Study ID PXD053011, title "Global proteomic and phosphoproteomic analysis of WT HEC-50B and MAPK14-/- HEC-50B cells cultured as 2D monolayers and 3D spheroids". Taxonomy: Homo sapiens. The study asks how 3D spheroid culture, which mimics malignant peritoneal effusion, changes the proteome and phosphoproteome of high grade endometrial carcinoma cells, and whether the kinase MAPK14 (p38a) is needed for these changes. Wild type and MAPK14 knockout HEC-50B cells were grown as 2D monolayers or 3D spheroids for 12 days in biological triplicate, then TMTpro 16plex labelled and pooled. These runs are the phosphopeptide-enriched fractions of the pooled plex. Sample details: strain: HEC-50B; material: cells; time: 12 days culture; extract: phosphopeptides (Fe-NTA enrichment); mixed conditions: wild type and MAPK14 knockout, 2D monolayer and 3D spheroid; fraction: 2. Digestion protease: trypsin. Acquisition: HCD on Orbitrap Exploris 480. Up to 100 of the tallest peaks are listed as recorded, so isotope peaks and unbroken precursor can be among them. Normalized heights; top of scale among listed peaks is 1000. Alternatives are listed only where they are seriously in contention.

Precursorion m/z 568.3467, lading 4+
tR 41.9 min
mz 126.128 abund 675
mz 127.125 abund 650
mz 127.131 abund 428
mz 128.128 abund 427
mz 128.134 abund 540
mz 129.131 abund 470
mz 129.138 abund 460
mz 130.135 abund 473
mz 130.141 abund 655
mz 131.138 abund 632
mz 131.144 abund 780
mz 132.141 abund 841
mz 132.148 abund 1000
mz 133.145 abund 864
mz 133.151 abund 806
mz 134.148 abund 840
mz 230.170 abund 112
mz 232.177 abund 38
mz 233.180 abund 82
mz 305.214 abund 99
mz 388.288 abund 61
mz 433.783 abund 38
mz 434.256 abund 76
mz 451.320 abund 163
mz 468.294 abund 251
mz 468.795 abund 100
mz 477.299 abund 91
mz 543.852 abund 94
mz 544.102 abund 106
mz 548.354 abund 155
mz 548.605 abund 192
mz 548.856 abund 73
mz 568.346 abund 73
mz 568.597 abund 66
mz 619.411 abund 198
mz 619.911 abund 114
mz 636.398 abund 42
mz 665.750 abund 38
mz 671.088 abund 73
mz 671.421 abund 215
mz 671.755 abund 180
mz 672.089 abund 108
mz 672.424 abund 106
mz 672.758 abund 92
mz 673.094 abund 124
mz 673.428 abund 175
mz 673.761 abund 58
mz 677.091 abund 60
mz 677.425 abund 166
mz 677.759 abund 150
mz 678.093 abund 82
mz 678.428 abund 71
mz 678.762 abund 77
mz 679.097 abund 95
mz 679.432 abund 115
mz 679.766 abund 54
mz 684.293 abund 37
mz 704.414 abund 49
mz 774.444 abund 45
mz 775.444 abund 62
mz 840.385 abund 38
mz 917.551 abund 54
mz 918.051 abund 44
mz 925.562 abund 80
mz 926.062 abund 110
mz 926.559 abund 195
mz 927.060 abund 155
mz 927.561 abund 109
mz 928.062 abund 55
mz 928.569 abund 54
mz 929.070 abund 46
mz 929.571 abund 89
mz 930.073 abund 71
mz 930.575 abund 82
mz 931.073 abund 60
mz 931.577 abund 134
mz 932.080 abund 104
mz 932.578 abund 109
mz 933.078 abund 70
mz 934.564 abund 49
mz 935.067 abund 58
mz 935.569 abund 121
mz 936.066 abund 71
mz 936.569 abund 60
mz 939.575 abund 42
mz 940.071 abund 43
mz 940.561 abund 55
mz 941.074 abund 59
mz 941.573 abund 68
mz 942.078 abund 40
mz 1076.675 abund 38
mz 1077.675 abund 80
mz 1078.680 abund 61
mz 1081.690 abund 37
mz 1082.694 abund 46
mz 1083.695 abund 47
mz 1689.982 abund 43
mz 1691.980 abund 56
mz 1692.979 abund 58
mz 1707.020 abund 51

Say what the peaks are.
126.128 reporter ion | 127.125 reporter ion | 127.131 reporter ion | 128.128 reporter ion | 128.134 reporter ion | 129.131 reporter ion | 129.138 reporter ion | 130.135 reporter ion | 130.141 reporter ion | 131.138 reporter ion | 131.144 reporter ion | 132.141 reporter ion | 132.148 reporter ion | 133.145 reporter ion | 133.151 reporter ion | 134.148 reporter ion | 305.214 tag ion | 433.783 b2^2+ | 434.256 b1 | 451.320 y1 | 468.294 b3-H3PO4^2+ | 468.795 b3-H3PO4^2+ isotope | 543.852 prec-H3PO4^4+ | 544.102 prec-H3PO4^4+ isotope | 568.346 prec^4+ | 568.597 prec^4+ isotope | 619.411 y6^2+ | 619.911 y6^2+ isotope

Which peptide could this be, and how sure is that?
[TMTpro]-EK[TMTpro]S[Phospho]PSLGK[TMTpro]K[TMTpro]
Match confidence: 0.99
Other possibilities: n/a

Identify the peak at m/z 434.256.
For m/z 434.256, the assignment is b1: the first residue (E), charge 1+.

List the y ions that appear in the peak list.
y1 and y6.

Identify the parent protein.
Ribosomal L1 domain-containing protein 1 (RSL1D1, O76021), residues 441 to 449.

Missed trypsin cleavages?
2, after K2 and K8.